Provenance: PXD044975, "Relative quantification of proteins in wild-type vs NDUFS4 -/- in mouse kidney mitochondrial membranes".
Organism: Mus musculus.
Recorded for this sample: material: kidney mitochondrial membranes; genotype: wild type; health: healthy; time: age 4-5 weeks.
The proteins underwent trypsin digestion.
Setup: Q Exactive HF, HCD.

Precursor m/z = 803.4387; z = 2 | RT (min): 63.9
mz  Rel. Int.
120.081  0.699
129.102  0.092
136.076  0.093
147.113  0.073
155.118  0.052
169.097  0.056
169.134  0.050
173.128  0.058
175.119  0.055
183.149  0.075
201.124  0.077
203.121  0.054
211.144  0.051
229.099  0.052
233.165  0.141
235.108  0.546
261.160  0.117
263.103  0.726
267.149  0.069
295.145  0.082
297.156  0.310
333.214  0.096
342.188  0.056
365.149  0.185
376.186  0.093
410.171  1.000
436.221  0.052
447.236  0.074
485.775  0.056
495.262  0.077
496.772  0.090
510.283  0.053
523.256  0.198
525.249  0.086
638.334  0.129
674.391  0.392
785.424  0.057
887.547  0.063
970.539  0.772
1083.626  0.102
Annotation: 147.113 (y1); 333.214 (y3); 674.391 (y6); 970.539 (y9); 485.775 (y9^2+); 1083.626 (y10); 263.103 (b2); 410.171 (b3); 523.256 (b4); 129.102 (y1-H2O); 785.424 (y7-NH3); 235.108 (a2); 495.262 (a4); 169.097 (int(PA)); 173.128 (int(IS-CO)); 183.149 (int(LP-CO)); 201.124 (int(IS)); 211.144 (int(LP)); 229.099 (int(PM)); 233.165 (int(FL-CO)); 261.160 (int(FL)); 267.149 (int(FF-CO)); 295.145 (int(FF)); 297.156 (int(PAQ)); 342.188 (int(PMI)); 525.249 (int(PAQPM)); 638.334 (int(PAQPMI)); 120.081 (imm. F)
Top candidate: DFFLLPAQPMISVK
Certainty: 99%
Also possible: n/a
Theoretical neutral mass: 1604.8636 Da | Share of listed intensity explained: 87% | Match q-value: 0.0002 | From protein: Kynurenine 3-monooxygenase (Kmo, Q91WN4)